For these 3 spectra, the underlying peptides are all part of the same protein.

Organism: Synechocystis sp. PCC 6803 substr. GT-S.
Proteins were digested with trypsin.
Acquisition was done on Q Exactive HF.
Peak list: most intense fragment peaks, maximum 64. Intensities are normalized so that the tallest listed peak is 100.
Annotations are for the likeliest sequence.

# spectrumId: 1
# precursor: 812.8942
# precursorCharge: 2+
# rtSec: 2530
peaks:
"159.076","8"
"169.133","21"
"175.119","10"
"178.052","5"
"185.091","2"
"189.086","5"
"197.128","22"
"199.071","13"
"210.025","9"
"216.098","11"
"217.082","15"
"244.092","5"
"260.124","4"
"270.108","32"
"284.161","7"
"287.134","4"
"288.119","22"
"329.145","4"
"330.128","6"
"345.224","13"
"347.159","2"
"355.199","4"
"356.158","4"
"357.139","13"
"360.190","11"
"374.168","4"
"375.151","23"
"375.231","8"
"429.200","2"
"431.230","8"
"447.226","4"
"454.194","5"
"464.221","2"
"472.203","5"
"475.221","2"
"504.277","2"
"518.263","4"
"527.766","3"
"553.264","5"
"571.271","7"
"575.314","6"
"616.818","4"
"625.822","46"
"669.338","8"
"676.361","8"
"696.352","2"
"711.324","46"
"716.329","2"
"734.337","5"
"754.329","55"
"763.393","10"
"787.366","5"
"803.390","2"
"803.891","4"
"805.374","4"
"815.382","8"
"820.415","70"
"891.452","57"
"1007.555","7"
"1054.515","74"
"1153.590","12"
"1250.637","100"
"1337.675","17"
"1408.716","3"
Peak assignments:
y1	175.119
y3	375.231
y4	504.277
y5	575.314
y6	676.361
y7	763.393
y8	820.415
y9	891.452
y10	1054.515
y10^2+	527.766
y11	1153.590
y12	1250.637
y12^2+	625.822
y13	1337.675
y13^2+	669.338
y14	1408.716
b2	217.082
b3	288.119
b4	375.151
b5	472.203
b6	571.271
b7	734.337
b8	805.374
y8-17	803.390
y12-18^2+	616.818
b2-18	199.071
b3-18	270.108
b4-18	357.139
b5-18	454.194
b6-18	553.264
b7-18	716.329
b8-18	787.366
a2	189.086
a3	260.124
a4	347.159
p-18^2+	803.891
int AS	159.076
int PV-28	169.133
int SP	185.091
int PV	197.128
int AGS	216.098
int SPV	284.161
int ASPV	355.199
int PVY	360.190
int PVYA	431.230
int SPVY	447.226
Peptide candidates:
1. N[Deamidated]TASPVYAGSTAESLR (prob. 99%)

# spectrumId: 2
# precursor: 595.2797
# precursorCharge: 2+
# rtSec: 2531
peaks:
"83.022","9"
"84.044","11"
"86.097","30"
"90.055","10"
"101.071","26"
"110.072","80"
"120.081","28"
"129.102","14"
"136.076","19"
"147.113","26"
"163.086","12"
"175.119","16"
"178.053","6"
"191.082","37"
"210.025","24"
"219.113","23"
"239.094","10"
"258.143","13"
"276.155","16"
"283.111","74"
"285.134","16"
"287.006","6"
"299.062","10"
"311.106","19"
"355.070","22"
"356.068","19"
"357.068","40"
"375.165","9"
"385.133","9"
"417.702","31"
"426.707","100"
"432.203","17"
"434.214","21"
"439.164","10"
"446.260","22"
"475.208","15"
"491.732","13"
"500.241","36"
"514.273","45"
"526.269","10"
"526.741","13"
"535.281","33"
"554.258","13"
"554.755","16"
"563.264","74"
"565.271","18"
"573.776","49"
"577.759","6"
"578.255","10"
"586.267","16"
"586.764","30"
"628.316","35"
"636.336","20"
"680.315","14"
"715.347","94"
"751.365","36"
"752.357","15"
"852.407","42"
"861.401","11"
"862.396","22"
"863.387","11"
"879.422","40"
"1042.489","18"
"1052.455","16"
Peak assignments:
y1	175.119
y4	514.273
y5	628.316
y6	715.347
y7	852.407
y7^2+	426.707
y8^2+	500.241
b1	191.082
b3	475.208
y7-18^2+	417.702
y8-17^2+	491.732
a1	163.086
p-18^2+	586.267
p-17^2+	586.764
immonium Q-17	84.044
immonium Q	101.071
immonium H	110.072
immonium F	120.081
Peptide candidates:
1. [Carbamyl]-FFHSNPQNR (prob. 90%)

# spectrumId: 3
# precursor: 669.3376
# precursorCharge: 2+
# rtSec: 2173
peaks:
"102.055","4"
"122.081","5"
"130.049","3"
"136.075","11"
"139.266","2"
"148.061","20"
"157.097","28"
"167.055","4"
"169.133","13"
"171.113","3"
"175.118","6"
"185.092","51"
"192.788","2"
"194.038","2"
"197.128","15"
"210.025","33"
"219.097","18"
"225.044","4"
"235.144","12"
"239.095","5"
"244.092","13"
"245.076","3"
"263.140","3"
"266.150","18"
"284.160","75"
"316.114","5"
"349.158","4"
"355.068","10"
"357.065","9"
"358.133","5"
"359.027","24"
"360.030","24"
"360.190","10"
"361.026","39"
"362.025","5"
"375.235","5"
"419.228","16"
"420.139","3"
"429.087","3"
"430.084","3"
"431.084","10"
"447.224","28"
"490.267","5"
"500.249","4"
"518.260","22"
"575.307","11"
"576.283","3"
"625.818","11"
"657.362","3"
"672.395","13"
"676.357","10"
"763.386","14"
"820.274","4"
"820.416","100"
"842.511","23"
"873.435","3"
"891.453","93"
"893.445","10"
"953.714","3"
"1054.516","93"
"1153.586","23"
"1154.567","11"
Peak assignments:
y1	175.118
y3	375.235
y5	575.307
y6	676.357
y7	763.386
y8	820.416
y9	891.453
y10	1054.516
y11	1153.586
y12^2+	625.818
b2	185.092
b3	284.160
b4	447.224
b5	518.260
y9-18	873.435
b3-18	266.150
b5-18	500.249
a2	157.097
a4	419.228
a5	490.267
int PV-28	169.133
int PV	197.128
int VY-28	235.144
int VY	263.140
int PVY	360.190
immonium E	102.055
immonium Y	136.075
Peptide candidates:
1. SPVYAGSTAESLR (prob. 99%)

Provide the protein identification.
Phycobilisome 32.1 kDa linker polypeptide, phycocyanin-associated, rod 2 (cpcC2, P73204).

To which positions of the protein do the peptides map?
FFHSNPQNR (86-94), NTASPVYAGSTAESLR (197-212), SPVYAGSTAESLR (200-212).

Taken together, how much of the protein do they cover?
The peptides include 25 of the 273 residues of the protein (9%).